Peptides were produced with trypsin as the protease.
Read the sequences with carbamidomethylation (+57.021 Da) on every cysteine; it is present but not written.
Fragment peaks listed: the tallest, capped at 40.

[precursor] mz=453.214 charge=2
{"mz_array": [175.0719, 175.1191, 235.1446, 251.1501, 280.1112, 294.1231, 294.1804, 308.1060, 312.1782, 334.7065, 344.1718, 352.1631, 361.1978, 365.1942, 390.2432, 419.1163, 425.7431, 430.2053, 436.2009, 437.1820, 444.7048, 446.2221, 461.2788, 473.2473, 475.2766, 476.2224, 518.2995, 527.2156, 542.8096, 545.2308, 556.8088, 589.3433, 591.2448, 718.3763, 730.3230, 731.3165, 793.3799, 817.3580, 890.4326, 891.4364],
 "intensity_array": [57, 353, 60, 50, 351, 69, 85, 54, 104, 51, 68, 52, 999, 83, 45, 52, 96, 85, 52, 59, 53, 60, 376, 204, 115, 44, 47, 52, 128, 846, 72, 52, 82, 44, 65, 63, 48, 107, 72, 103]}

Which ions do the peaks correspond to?
y1 +R = 175.1191, y2 +W = 361.1978, y3 +D = 476.2224, y4 +D = 591.2448, b4 = 430.2053, b5 +D = 545.2308, b6 +W = 731.3165, y2-NH3 = 344.1718, y5-NH3 = 730.3230, y6-NH3 = 817.3580, b5-H2O = 527.2156, p-NH3^2 = 444.7048

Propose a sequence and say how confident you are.
ASRDDWR (confidence 0.95)

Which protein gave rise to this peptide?
Glutathione peroxidase (GPX4, A0A8U0SLI1, Mustela putorius), residues 79 to 85 (shared; other genes: 1).

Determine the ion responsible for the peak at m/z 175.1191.
The peak at m/z 175.1191 is the ion y1, which here means the last residue (R), charge 1+.